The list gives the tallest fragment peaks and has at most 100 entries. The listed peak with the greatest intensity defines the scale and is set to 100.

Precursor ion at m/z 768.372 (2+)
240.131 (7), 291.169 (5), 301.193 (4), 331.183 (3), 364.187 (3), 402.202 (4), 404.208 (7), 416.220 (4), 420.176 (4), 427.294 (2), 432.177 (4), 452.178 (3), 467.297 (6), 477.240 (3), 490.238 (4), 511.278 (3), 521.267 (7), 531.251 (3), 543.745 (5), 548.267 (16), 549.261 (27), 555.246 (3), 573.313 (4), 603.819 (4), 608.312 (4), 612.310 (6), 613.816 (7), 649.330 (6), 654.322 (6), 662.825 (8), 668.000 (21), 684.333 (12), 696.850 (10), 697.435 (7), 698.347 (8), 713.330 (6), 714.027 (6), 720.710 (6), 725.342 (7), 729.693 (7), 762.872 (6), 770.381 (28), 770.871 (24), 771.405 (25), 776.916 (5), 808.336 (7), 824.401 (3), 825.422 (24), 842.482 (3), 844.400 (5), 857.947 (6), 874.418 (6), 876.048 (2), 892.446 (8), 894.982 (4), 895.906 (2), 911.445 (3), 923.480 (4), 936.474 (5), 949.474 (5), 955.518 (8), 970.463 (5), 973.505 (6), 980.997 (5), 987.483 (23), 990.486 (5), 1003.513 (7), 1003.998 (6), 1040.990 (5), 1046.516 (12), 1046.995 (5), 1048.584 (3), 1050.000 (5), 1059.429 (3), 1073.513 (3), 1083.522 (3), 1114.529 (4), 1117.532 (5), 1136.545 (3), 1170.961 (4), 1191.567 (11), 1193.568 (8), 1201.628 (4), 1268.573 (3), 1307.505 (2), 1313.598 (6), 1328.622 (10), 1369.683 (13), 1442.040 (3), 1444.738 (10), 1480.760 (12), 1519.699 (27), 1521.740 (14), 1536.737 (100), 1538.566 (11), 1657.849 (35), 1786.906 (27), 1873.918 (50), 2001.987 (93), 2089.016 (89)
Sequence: SGK(lac)GFYIYQEGSK (confidence 35%)
Precursor neutral mass: 1534.729 Da
Identified fragments:
m/z 291.17: y3
m/z 402.20: b4
m/z 404.21: b7-H2O++
m/z 531.25: b5-H2O
m/z 548.27: y5
m/z 549.26: b5
m/z 824.40: y7
m/z 825.42: b7
m/z 970.46: b8-H2O
m/z 987.48: y8
m/z 1117.53: y9-NH3
m/z 1191.57: y10

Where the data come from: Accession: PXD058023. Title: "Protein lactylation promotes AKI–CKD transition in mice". The sample comes from Mus musculus. The sample: material: kidney. Proteolysis: trypsin. Tandem mass spectra were obtained on timsTOF Pro. The peak lists were processed by MaxQuant, which moves fragments of known charge to their 1+ m/z.